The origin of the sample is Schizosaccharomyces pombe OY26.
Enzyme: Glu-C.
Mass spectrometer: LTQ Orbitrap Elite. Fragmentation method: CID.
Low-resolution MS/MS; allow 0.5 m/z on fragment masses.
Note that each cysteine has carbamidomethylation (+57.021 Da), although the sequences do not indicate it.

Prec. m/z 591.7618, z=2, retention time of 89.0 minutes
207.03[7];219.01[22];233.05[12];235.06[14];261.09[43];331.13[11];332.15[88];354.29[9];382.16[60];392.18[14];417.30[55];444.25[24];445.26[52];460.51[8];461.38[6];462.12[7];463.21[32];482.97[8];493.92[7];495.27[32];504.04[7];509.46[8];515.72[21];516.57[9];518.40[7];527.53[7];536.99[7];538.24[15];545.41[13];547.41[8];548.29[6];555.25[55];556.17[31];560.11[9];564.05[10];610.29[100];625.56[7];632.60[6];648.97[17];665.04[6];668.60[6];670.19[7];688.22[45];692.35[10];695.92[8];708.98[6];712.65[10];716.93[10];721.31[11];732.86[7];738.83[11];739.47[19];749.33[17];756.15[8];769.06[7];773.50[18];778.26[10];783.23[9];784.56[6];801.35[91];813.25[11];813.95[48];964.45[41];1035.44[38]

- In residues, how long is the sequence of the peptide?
  Residues: 10.

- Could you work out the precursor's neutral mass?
  Neutral mass: 1181.509 Da; formula: (m/z − 1.00728) × 2.

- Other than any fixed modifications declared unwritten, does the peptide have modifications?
  None to report.

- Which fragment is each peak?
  {"219.01": "y2", "382.16": "y3", "495.27": "y4", "610.29": "y5", "739.47": "y6", "331.13": "b3", "444.25": "b4", "688.22": "b6", "801.35": "b7", "964.45": "b8", "1035.44": "b9", "721.31": "y6-H2O", "555.25": "b5-H2O", "670.19": "b6-H2O"}

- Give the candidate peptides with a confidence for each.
  SDQLEDIYAE 99%

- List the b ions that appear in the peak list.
  b3, b4, b6, b7, b8 and b9.

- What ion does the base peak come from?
  The ion y5 accounts for m/z 610.29: the last 5 residues (DIYAE), charge 1+.

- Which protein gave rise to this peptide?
  Large ribosomal subunit protein uL18A (rpl501, P52822), residues 233 to 242; the same sequence is also encoded elsewhere (other genes: 1).

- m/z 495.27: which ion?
  The identity of the m/z 495.27 peak is y4: the last 4 residues (IYAE), charge 1+.